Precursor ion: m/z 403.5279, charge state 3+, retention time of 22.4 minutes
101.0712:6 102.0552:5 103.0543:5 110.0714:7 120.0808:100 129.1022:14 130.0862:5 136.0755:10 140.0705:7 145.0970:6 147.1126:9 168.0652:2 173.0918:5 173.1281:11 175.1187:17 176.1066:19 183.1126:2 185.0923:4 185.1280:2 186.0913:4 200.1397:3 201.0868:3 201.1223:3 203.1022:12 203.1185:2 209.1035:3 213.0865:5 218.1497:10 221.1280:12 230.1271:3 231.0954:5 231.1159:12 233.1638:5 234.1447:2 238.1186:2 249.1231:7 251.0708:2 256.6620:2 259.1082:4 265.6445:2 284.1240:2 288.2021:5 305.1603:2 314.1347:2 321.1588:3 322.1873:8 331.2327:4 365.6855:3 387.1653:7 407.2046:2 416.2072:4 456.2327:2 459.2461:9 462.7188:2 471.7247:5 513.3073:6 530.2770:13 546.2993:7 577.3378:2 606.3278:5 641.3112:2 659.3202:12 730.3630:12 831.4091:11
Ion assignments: 175.12 -> y1 +R, 322.19 -> y2 +F, 459.25 -> y3 +H, 230.13 -> y3²⁺, 530.28 -> y4 +A, 265.64 -> y4²⁺, 659.32 -> y5 +E, 730.36 -> y6 +A, 365.69 -> y6²⁺, 831.41 -> y7 +T, 416.21 -> y7²⁺, 249.12 -> b2 +FT, 305.16 -> y2-NH3, 641.31 -> y5-H2O, 321.16 -> y5-H2O²⁺, 407.20 -> y7-H2O²⁺, 471.72 -> y8-H2O²⁺, 231.12 -> b2-H2O, 221.13 -> a2, 145.10 -> internal TA-CO, 173.09 -> internal TA, 201.09 -> internal AE, 203.10 -> internal TE-CO, 209.10 -> internal AH, 213.09 -> internal TE-H2O, 231.10 -> internal TE, 102.06 -> E immonium, 110.07 -> H immonium, 120.08 -> F immonium
Potential peptides:
#1 FTETAEAHFR | 0.99
Modifications: none
Mass error: -0.3 ppm
Intensity explained: 63%
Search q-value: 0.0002
Stretches of unproven order: F1-T2

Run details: The sample material stems from Nicotiana benthamiana. Sample conditions: material: leaf GFP affinity capture eluate; extract: GFP-Trap pull-down, in-gel trypsin digest. The digesting enzyme was trypsin. Recorded on Q Exactive.